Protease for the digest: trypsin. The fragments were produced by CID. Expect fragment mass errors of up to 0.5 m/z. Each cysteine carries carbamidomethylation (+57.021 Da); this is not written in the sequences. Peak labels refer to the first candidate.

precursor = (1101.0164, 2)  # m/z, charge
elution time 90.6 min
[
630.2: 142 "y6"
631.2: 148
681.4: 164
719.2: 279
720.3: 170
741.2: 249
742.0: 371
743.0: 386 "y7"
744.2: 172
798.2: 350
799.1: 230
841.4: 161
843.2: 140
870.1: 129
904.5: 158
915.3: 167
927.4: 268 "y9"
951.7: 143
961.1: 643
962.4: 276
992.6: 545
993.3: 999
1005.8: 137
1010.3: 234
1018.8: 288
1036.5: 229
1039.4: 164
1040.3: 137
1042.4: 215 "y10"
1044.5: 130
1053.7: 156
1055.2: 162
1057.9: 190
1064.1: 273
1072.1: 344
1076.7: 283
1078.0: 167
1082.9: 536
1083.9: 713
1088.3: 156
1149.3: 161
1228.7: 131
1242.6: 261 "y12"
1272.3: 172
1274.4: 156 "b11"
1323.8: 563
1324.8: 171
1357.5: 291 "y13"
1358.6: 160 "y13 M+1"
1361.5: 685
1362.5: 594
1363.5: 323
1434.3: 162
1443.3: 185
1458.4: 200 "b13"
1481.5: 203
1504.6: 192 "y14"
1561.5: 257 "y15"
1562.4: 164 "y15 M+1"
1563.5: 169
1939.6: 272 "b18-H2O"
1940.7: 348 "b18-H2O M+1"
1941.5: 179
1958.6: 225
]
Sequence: MSNFCGFDSLDALIDATVPK
Reliability: probable
Formula: C96H149N23O32S2 | Calculated monoisotopic mass: 2200.0180 Da | Mass error: +0.1 ppm | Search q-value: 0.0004 | Stretches of unproven order: M1-C5, S9-L10, A12-L13, D15-K20